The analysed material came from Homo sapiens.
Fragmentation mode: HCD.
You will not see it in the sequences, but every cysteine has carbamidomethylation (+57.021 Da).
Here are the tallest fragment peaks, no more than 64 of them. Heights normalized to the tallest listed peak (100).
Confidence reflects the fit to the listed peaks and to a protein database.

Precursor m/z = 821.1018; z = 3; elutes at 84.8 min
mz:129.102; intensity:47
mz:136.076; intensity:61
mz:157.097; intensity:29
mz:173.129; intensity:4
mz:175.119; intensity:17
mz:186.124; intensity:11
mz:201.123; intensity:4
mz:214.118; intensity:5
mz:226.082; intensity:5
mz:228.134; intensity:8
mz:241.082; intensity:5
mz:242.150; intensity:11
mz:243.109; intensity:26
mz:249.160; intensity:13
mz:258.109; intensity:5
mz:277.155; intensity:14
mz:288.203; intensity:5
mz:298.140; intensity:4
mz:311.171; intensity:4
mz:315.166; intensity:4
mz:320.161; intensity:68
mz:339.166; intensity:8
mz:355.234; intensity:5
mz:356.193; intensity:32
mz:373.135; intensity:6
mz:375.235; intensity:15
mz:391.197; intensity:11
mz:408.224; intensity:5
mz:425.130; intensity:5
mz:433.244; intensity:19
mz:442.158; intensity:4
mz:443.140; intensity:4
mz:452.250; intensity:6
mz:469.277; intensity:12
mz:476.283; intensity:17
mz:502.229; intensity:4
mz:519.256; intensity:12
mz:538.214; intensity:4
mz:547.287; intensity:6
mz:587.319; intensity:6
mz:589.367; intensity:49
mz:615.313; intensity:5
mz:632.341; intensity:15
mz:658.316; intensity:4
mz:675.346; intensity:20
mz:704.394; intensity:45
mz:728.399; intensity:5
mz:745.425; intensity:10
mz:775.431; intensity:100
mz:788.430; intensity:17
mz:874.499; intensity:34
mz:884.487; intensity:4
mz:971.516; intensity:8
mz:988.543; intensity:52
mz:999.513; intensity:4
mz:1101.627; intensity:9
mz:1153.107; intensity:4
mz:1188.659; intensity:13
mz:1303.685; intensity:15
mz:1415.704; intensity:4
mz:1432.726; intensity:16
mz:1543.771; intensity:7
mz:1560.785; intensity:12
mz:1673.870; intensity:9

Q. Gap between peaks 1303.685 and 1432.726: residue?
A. Subtraction gives 129.041, which matches the residue mass of glutamate (E) (129.043).

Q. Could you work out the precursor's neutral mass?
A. (m/z − 1.00728) × 3 = 2460.284 Da.

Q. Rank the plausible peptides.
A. (carb)-IYLNQLLQEDSLNVADLTSLR
Assignment confidence: almost certain

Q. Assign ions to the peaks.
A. 775.431 is y7, 320.161 is b2, 136.076 is immonium Y, 988.543 is y9, 589.367 is y5, 129.102 is a1, 704.394 is y6, 874.499 is y8, 356.193 is internal-LNQ, 157.097 is b1, 243.109 is internal-NQ, 675.346 is b5, 433.244 is b3, 476.283 is y4, 788.430 is b6, 175.119 is y1, 1432.726 is y13, 1303.685 is y12, 375.235 is y3, 277.155 is internal-YL, 1188.659 is y11, 249.160 is internal-YL-CO, 1560.785 is y14, 519.256 is internal-YLNQ, 469.277 is internal-LNQL, 391.197 is internal-YLN, 242.150 is internal-QL, 186.124 is internal-NV-CO, 1101.627 is y10, 1673.870 is y15, 228.134 is internal-LN, 971.516 is y9-NH3, 1543.771 is y14-NH3, 547.287 is b4, 373.135 is internal-QED, 355.234 is internal-QLL, 214.118 is internal-NV, 258.109 is internal-QE, 288.203 is y2, 201.123 is internal-SL, 315.166 is internal-SLN, 1415.704 is y13-NH3, 884.487 is b7-NH3, 173.129 is internal-SL-CO, 658.316 is b5-NH3, 1153.107 is y20^2

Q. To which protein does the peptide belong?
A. Proteasome activator complex subunit 2 (PSME2, Q9UL46), residues 41 to 61.